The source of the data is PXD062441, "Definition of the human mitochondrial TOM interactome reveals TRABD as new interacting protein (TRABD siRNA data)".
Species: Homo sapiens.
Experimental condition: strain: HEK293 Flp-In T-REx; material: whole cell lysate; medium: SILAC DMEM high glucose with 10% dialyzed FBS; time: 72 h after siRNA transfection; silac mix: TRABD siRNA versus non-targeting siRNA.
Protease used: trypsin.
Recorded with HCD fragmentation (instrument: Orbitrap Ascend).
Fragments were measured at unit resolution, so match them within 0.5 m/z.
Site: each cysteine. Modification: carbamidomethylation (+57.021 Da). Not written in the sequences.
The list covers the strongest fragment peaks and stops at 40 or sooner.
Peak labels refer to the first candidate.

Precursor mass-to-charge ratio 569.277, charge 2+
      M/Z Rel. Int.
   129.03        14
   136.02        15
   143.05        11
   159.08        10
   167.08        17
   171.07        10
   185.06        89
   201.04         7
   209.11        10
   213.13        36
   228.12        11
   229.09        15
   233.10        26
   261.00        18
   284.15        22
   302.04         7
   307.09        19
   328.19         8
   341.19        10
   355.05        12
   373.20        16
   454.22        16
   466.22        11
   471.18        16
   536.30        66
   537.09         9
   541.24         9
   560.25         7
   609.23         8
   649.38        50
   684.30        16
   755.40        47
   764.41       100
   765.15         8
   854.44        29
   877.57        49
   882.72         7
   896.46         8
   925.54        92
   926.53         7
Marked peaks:
185.06 → y1 +R[Label:13C(6)15N(4)]
373.20 → y3 +ST
536.30 → y4 +Y
649.38 → y5 +I
764.41 → y6 +D
877.57 → y7 +I
261.00 → b2 +EM
167.08 → y1-H2O
471.18 → b4-H2O
233.10 → a2
560.25 → precursor-H2O++
136.02 → imm(Y)
Top hit: EMIDIYSTR[Label:13C(6)15N(4)] (confident)
PTMs: a heavy SILAC label on R9 | Chemical formula: C42[13C]6H78N8[15N]4O17S | Cleavages seen: 6 of 8 | Protein's organism: Homo sapiens | Residues whose order the peaks leave open: E1-M2, S7-T8